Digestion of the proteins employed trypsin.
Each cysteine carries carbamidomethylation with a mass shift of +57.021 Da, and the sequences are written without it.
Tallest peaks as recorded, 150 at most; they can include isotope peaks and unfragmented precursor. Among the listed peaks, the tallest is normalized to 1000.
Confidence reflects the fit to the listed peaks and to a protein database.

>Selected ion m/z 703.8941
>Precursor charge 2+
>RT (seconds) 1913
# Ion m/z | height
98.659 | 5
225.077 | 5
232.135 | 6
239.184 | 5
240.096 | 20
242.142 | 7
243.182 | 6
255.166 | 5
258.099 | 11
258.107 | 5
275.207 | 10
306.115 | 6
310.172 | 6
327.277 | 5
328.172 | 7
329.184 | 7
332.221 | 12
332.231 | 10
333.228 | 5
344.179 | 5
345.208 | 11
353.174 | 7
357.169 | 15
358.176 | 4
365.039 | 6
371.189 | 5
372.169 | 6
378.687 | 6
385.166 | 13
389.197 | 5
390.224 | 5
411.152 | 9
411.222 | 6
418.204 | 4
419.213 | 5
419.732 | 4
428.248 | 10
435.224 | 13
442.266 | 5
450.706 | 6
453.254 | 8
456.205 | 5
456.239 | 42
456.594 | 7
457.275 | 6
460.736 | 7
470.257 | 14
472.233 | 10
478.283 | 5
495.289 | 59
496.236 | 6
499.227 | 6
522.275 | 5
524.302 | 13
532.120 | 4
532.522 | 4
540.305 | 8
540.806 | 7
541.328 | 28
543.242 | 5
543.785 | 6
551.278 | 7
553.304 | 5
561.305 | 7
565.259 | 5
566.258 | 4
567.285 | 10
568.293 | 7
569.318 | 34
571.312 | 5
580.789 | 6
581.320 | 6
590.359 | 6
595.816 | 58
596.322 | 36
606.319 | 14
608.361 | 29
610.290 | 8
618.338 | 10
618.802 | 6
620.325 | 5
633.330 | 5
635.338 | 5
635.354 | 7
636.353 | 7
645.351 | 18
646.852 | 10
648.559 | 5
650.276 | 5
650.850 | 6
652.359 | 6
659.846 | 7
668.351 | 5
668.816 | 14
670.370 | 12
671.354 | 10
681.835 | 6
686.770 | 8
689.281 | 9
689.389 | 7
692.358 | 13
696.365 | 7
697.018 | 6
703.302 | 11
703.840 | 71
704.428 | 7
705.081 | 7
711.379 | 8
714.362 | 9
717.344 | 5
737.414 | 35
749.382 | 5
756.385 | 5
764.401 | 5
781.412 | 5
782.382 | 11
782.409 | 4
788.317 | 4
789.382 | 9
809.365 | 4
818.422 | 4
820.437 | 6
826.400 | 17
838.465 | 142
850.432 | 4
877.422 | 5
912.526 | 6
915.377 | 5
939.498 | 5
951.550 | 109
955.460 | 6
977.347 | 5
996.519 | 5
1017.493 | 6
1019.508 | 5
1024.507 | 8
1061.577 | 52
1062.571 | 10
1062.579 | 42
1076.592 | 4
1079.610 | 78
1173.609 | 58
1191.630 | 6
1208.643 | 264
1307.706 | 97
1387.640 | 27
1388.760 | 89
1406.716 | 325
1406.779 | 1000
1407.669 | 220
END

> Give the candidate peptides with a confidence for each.
- VVEQLTELYGKK, almost certain

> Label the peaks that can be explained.
y2 275.207
y3 332.231
y4 495.289
y5 608.361
y6 737.414
y7 838.465
y7^2+ 419.732
y8 951.550
y9 1079.610
y9^2+ 540.305
y10 1208.643
y11 1307.706
b4 456.239
b5 569.318
b6 670.370
y7-18 820.437
y7-17^2+ 411.222
y9-18 1061.577
y10-17 1191.630
y10-18^2+ 595.816
y11-18^2+ 645.351
b3-18 310.172
b6-18 652.359
b7-18 781.412
b7-17 782.382
a4 428.248
a5 541.328
precursor 1406.779
internal-LTE 344.179
internal-EQL 371.189
internal-VEQL 470.257
internal-EQLT 472.233
y9^2+ iso1 540.806
y10-18^2+ iso1 596.322
b7-18 iso1 782.409
y9-18 iso1 1062.571
y9-18 iso1 1062.579

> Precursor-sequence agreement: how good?
Referenced to the computed m/z of 703.8981, the error is -5.7 ppm.